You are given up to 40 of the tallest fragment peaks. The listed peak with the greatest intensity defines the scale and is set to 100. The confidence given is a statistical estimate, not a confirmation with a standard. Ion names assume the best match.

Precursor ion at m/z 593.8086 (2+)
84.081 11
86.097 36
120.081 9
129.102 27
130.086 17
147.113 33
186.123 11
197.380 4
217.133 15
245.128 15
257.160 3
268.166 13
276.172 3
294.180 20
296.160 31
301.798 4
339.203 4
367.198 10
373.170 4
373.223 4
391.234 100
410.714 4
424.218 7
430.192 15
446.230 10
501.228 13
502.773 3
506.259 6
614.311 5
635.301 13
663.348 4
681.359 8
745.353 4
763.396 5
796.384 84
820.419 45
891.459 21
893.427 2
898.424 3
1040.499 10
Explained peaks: 147.113 (y1), 294.180 (y2), 391.234 (y3), 506.259 (y4), 635.301 (y5), 763.396 (y6), 820.419 (y7), 410.714 (y7 2+), 891.459 (y8), 446.230 (y8 2+), 502.773 (y9 2+), 296.160 (b3), 367.198 (b4), 424.218 (b5), 681.359 (b7), 796.384 (b8), 893.427 (b9), 1040.499 (b10), 129.102 (y1-H2O), 130.086 (y1-NH3), 276.172 (y2-H2O), 373.223 (y3-H2O), 663.348 (b7-H2O), 268.166 (a3), 339.203 (a4), 186.123 (internal GK), 217.133 (internal PF-CO), 245.128 (internal PF), 257.160 (internal AGK), 373.170 (internal KED), 430.192 (internal GKED), 84.081 (imm(K-NH3)), 86.097 (imm(L/I)), 120.081 (imm(F))
Call: [Gln->pyro-Glu]-QALAGKEDPFK
Certainty: 0.99
Modifications: cyclisation to pyroglutamate on the N-terminus | Formula: C54H83N13O17 | Precursor error: -0.3 ppm | Share of listed intensity explained: 95% | Protein: Metallo-beta-lactamase domain-containing protein (SMACR_08785, A0A8S8ZPD6) | Organism: Sordaria macrospora | Measured neutral mass: 1185.603 Da | Order not shown by the fragments: Q1-A2

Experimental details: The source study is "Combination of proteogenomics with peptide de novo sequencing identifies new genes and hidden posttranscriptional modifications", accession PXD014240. This sample is of Sordaria macrospora origin. Experimental condition: strain: R19027 (wild type); genotype: wild type; genome: PRJNA391581; material: mycelium; time: 7 days; medium: BMM liquid medium; method: trypsin digestion, pH 8. Digestion protease: trypsin.